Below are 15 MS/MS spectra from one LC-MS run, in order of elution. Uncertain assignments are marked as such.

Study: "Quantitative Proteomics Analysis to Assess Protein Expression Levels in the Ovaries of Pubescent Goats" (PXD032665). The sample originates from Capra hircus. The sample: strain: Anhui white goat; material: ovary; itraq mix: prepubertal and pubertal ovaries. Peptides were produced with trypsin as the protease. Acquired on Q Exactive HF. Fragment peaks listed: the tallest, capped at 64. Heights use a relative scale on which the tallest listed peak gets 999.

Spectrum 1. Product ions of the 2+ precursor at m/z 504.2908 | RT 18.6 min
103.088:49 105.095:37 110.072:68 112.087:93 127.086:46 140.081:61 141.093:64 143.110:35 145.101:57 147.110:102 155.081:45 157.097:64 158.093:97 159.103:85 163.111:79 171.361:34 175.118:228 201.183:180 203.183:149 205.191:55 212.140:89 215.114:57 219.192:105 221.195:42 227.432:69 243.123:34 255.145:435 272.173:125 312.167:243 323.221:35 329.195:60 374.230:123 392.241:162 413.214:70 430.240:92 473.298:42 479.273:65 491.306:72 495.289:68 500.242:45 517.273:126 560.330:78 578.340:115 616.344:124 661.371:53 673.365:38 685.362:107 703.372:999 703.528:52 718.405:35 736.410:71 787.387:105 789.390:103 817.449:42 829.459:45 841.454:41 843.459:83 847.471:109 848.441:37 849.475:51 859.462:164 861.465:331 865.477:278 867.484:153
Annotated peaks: R-NH3 immonium (112.087); y1-NH3 (158.093); y1 (175.118); y2-NH3 (255.145); y2 (272.173); b1 (392.241); y4-NH3 (413.214); y4 (430.240); b2 (479.273); parent-H2O²⁺ (495.289); b3-H2O (560.330); b3 (578.340); y6 (616.344); b5-H2O (718.405); b5 (736.410)
Proposed sequence: (itraq8)-SSVASPR (40%)

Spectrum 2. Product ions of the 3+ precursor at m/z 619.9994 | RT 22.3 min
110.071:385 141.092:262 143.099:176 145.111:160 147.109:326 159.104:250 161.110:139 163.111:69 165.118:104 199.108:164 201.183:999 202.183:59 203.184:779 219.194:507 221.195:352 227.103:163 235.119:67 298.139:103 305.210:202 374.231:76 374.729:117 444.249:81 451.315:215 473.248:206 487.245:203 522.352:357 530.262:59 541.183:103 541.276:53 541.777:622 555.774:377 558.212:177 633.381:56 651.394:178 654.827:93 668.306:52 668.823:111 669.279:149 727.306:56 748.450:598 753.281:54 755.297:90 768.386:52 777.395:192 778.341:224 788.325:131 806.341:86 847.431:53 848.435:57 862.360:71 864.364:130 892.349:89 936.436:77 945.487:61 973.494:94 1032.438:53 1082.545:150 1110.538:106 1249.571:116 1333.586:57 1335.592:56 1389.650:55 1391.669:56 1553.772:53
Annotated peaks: -
Proposed sequence: no peptide assigned

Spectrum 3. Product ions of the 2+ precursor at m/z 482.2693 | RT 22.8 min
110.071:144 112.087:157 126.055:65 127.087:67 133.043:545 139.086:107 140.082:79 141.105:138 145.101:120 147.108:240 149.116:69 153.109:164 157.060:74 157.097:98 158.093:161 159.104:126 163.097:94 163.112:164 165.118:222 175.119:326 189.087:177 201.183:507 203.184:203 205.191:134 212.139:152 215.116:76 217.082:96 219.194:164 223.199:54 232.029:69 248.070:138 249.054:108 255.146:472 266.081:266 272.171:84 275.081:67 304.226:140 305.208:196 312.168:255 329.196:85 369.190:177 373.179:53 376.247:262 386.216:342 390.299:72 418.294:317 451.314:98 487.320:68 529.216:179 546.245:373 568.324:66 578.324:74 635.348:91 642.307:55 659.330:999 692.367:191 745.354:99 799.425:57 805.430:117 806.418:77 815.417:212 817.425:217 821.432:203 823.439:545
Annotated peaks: R-NH3 immonium (112.087); y1-NH3 (158.093); y1 (175.119); y2-NH3 (255.146); y2 (272.171); y3-NH3 (312.168); y3 (329.196); y4-NH3 (369.190); y4 (386.216); b3 (578.324); b4 (635.348); b5 (692.367)
Proposed sequence: (itraq8)-MAAGGPR (25%)

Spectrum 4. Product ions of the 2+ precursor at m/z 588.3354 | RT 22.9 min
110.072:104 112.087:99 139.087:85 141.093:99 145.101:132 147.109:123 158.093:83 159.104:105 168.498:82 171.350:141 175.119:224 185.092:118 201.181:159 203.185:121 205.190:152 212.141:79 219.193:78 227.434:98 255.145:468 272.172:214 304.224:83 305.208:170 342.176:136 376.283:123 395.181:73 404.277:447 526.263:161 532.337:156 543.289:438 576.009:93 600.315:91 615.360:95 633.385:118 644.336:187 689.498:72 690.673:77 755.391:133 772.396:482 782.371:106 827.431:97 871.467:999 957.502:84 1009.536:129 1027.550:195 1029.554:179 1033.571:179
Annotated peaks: R-NH3 immonium (112.087); y1-NH3 (158.093); y1 (175.119); int. PS (185.092); y2-NH3 (255.145); y2 (272.172); y3-NH3 (342.176); a1 (376.283); b1 (404.277); y5-NH3 (526.263); b2 (532.337); y5 (543.289); b3 (633.385); y6 (644.336); y7 (772.396)
Proposed sequence: (itraq8)-VQTPSSPR (70%)

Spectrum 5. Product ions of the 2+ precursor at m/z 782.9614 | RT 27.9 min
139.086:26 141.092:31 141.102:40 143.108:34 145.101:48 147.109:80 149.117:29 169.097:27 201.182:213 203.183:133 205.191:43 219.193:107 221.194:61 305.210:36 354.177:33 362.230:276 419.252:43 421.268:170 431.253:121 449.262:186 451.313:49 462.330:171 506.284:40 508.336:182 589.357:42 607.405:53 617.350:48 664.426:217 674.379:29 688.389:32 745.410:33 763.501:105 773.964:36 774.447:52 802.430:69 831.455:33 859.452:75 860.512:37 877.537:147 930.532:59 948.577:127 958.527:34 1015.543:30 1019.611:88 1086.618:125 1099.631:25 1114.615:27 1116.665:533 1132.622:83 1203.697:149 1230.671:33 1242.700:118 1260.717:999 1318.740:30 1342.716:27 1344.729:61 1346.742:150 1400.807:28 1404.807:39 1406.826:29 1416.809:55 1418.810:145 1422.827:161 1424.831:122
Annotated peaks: tag ion (305.210); b1 (419.252); y1 (451.313); y2 (508.336); y3 (607.405); y4 (763.501); parent-H2O²⁺ (773.964); parent-NH3²⁺ (774.447); b4 (802.430); b5 (958.527); b7 (1114.615)
Proposed sequence: (itraq8)-NHVM(ox)RVGK(itraq8) (65%)

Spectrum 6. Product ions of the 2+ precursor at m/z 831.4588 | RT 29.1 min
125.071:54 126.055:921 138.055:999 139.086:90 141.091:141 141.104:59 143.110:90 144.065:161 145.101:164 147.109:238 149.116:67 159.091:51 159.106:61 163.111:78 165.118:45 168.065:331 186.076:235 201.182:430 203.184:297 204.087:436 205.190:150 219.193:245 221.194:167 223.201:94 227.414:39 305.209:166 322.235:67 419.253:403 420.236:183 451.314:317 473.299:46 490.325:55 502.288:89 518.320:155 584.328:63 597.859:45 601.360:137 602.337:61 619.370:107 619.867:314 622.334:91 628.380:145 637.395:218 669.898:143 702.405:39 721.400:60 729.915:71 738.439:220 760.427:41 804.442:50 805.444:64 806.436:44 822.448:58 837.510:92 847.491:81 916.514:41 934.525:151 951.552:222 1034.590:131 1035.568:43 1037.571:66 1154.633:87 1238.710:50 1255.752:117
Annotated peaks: -
Proposed sequence: unidentified

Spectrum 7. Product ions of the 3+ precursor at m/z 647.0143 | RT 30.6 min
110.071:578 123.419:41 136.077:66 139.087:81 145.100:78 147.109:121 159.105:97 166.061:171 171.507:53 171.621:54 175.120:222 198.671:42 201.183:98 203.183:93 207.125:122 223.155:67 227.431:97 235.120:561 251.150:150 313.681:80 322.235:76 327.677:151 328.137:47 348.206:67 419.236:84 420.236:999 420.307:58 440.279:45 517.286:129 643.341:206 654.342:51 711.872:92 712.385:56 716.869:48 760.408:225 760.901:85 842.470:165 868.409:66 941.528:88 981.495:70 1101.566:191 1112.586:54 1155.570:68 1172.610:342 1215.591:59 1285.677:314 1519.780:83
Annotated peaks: -
Proposed sequence: unknown

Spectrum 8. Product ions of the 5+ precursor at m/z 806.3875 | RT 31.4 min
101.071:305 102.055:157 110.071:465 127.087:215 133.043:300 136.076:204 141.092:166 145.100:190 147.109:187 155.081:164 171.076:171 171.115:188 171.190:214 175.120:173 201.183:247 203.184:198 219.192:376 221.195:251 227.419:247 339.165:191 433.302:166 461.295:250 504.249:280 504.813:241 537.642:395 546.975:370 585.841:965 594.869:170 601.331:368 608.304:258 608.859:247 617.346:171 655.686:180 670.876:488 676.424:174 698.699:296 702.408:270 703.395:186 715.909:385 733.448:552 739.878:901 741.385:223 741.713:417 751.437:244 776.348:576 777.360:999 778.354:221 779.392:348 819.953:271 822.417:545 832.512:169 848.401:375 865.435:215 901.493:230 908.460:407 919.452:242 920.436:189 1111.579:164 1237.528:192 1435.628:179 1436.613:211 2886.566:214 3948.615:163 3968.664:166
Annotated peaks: Q immonium (101.071); E immonium (102.055); H immonium (110.071); C(cam) immonium (133.043); Y immonium (136.076); y1 (175.120); y5 (504.249); b4²⁺ (504.813); b10³⁺ (546.975); b11³⁺ (601.331); b6²⁺ (608.859); y6 (617.346); b12³⁺ (655.686); b13³⁺ (698.699); b8²⁺ (715.909); b14³⁺ (741.385); b14³⁺ isotope (741.713); b9²⁺ (751.437); y7 (777.360); b15³⁺ (779.392); b10²⁺ (819.953); b16³⁺ (822.417); y8 (848.401); b11²⁺ (901.493); y9 (919.452); b14²⁺ (1111.579); y12 (1237.528); y14 (1435.628)
Proposed sequence: (itraq8)-K(itraq8)AAEAHVDAHYYEQNEQPTGTC(cam)AAC(cam)ITGGNR (99%)

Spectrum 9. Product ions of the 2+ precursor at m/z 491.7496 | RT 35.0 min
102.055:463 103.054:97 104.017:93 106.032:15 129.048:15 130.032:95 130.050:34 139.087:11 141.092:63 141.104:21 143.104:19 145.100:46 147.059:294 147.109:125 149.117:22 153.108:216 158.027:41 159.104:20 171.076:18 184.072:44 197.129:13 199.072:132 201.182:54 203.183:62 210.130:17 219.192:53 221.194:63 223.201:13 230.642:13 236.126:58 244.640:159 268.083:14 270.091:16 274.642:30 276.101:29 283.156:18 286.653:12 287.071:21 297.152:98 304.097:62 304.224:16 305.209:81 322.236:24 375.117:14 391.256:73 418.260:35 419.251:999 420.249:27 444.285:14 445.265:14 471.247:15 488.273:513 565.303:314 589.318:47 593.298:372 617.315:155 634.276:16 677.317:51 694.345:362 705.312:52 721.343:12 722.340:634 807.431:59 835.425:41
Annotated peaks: -
Proposed sequence: no confident match

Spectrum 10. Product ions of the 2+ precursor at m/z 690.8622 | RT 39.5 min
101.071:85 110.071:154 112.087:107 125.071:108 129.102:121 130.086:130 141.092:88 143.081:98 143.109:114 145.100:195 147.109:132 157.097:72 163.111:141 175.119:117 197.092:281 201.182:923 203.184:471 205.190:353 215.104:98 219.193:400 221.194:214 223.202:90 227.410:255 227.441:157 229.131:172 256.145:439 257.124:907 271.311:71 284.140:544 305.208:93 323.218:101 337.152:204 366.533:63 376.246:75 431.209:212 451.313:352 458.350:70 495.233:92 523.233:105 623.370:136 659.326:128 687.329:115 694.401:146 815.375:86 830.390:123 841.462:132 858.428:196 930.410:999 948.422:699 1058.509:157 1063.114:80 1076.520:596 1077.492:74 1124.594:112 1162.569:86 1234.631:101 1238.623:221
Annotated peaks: -
Proposed sequence: no reliable match

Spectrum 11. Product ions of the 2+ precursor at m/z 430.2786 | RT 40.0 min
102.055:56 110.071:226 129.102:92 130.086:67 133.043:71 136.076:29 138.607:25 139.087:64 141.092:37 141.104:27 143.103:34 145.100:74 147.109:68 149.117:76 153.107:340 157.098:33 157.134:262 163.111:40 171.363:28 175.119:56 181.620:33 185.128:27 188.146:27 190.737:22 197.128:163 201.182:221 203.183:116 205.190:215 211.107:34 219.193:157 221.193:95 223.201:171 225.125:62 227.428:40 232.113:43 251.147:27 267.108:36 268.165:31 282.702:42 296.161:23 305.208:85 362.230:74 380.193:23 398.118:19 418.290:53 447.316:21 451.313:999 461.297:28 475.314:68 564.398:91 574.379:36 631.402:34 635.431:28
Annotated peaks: -
Proposed sequence: none found

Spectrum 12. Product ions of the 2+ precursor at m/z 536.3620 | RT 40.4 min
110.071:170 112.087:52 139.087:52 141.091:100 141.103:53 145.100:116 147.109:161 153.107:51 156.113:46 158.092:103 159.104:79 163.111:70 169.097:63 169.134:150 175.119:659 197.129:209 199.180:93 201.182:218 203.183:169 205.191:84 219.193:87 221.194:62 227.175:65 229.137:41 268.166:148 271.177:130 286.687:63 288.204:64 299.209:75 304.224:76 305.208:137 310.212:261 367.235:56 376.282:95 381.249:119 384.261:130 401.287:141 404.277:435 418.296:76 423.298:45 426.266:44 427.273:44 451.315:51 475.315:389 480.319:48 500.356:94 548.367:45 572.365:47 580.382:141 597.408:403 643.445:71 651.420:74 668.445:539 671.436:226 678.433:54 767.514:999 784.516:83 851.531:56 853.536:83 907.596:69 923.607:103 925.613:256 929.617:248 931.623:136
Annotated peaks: R-NH3 immonium (112.087); int. AP-CO (141.103); y1-NH3 (158.092); int. AP (169.097); int. PV-CO (169.134); y1 (175.119); int. PV (197.129); int. LI-CO (199.180); int. LI (227.175); int. APV (268.166); y2-NH3 (271.177); y2 (288.204); y5²⁺ (299.209); int. PVL (310.212); a1 (376.282); int. APVL (381.249); y3-NH3 (384.261); y3 (401.287); b1 (404.277); int. PVLI (423.298); b2 (475.315); y4 (500.356); b3 (572.365); y5-NH3 (580.382); y5 (597.408); a4 (643.445); y6-NH3 (651.420); y6 (668.445); b4 (671.436); b5 (784.516)
Proposed sequence: (itraq8)-VAPVLIR (85%)

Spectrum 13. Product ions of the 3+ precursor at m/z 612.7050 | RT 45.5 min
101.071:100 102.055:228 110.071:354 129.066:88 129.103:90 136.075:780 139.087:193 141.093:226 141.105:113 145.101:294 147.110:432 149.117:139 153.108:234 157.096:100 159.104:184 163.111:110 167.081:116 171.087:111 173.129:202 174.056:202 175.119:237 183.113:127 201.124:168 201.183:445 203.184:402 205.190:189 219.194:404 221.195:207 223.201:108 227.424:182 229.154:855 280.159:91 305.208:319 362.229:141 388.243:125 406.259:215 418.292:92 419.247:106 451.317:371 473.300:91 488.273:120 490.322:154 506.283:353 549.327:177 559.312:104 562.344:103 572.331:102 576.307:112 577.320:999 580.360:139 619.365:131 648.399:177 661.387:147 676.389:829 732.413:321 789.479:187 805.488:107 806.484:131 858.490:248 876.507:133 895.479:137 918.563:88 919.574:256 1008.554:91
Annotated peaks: -
Proposed sequence: not identified

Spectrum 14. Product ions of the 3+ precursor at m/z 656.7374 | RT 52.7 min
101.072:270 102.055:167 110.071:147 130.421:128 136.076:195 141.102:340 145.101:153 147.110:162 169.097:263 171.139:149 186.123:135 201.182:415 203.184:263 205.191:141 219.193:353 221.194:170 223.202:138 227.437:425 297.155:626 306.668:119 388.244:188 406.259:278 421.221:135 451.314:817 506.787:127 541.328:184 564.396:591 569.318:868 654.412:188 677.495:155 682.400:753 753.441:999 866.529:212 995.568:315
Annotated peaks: Q immonium (101.072); E immonium (102.055); Y immonium (136.076); int. PA-CO (141.102); int. PA (169.097); int. PAQ (297.155); b1 (406.259); y1 (451.314); a2 (541.328); y2 (564.396); b2 (569.318); a3 (654.412); y3 (677.495); b3 (682.400); b4 (753.441); b5 (866.529); b6 (995.568)
Proposed sequence: (itraq8)-TYIAIEPAQLLK(itraq8) (99%)

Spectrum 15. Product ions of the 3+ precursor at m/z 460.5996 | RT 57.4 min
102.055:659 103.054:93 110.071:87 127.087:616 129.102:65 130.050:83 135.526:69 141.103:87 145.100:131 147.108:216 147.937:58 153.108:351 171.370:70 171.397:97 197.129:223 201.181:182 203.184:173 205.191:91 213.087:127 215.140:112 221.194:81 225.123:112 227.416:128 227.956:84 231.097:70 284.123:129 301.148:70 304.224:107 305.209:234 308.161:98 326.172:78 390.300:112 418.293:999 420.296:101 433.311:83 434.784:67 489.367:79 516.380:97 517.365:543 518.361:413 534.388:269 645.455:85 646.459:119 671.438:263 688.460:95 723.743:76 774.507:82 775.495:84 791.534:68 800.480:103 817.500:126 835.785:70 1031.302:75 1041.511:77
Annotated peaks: -
Proposed sequence: unassigned